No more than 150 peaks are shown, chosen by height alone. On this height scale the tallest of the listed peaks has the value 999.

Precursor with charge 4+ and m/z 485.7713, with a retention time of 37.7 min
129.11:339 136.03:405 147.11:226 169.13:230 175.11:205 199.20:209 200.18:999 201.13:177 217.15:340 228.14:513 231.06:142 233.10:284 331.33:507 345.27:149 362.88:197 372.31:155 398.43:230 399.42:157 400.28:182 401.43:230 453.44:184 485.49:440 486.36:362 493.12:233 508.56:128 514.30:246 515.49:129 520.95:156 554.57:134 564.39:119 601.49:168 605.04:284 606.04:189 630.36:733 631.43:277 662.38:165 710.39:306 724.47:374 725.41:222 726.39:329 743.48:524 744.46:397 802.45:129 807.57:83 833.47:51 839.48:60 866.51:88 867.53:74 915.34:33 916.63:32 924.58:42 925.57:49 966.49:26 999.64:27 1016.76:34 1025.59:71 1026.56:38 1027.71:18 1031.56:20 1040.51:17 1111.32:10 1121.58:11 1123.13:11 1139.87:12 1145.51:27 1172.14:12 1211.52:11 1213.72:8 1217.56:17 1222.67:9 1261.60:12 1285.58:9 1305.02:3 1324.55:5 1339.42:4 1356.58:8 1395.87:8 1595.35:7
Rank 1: PEEHPVLLTEAPLNPKR [0.99]
Mods: none
Calculated monoisotopic mass: 1939.0527 Da
Explained intensity: 21%
Backbone bonds with an ion: 10 of 16
From protein: Gamma actin-like protein (Actg1, Q9QZ83)
Protein positions: 102-118
Species: Mus musculus
Measured neutral mass: 1939.056 Da
Identified fragments:
175.11	y1
400.28	y3
514.30	y4
724.47	y6
362.88	y6++
398.43	y7++
924.58	y8
1025.59	y9
493.12	b4
345.27	b6++
802.45	b7
915.34	b8
1016.76	b9
1145.51	b10
564.39	b10-H2O++
199.20	a2
725.41	y6 M+1
1026.56	y9 M+1

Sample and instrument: Biological source: Mus musculus. Sample details: strain: TX1072 female embryonic stem cell line or derived clone; material: embryonic stem cell nuclear extract; extract: anti-FLAG immunoprecipitation, on-bead digest. The proteins underwent trypsin digestion. How were the spectra acquired? On Orbitrap Fusion, using HCD. Fragment tolerance: 0.5 m/z.